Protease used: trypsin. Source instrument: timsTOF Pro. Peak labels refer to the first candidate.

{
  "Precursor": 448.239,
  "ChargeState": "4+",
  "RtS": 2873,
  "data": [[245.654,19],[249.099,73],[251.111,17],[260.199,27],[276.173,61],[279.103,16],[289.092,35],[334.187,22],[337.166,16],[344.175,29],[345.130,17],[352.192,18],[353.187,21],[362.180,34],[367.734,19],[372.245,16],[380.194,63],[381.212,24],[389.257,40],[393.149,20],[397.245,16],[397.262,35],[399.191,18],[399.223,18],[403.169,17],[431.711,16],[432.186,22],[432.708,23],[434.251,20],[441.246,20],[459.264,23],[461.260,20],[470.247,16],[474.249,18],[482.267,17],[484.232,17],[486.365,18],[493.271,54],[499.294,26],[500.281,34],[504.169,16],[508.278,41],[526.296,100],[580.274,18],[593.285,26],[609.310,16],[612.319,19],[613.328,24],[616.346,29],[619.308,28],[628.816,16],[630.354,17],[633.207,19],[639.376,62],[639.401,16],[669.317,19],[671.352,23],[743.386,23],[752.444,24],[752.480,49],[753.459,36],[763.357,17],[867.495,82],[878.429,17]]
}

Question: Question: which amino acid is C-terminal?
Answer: That is lysine (K).

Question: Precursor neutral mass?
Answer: With 1.00728 as the proton mass, (m/z − 1.00728) × 4 = 1788.927 Da.

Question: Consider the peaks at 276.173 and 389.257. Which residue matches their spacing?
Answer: gap=113.084; residue=leucine or isoleucine (L/I); residue mass=113.084

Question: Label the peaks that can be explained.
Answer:
260.199 → y2 +LK
397.262 → y3 +H
526.296 → y4 +E
639.376 → y5 +I
752.480 → y6 +L
867.495 → y7 +D
434.251 → y7^2
276.173 → b2 +FK
389.257 → b3 +L
367.734 → y6-H2O^2
500.281 → b4-H2O
743.386 → b6-NH3
380.194 → int. IEH

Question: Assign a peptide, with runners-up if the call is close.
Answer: FKLEQNYDLIEHLK
Estimated confidence: 99%

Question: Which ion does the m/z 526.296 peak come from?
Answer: The signal at m/z 526.296 corresponds to y4, namely the last 4 residues (EHLK), charge 1+.